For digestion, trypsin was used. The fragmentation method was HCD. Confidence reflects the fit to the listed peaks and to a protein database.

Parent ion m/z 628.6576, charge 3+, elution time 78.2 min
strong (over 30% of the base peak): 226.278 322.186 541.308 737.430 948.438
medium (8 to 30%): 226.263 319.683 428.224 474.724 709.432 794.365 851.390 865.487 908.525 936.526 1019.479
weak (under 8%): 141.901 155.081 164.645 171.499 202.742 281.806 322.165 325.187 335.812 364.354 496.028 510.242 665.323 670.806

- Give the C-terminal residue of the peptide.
  Arginine, written R.

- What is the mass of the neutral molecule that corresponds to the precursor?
  Subtract 1.00728 from the m/z and multiply the result by 3: 1882.951 Da.

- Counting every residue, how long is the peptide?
  The peptide is 17 residues long.

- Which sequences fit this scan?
  RVGDLPVQAPGEDLDFR (confidence 99%)

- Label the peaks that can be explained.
  155.081: int(PG); 319.683: b6++; 322.186: y2+; 325.187: int(PVQ); 428.224: b4+; 474.724: y8++; 510.242: y9++; 541.308: b5+; 665.323: y5+; 709.432: a7+; 737.430: b7+; 794.365: y6+; 851.390: y7+; 865.487: b8+; 908.525: a9+; 936.526: b9+; 948.438: y8+; 1019.479: y9+

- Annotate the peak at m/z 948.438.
  m/z: 948.438 | Ion: y8+ | Description: the last 8 residues (PGEDLDFR), charge 1+

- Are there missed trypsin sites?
  The enzyme failed to cut after R1, giving a count of 1.

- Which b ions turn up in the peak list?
  b4, b5, b6, b7, b8 and b9.

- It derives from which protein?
  4-hydroxy-3-methylbut-2-en-1-yl diphosphate synthase (ferredoxin), chloroplastic (HDS, Q4VKB7, Chlamydomonas reinhardtii), residues 324 to 340 (shared; other genes: 1).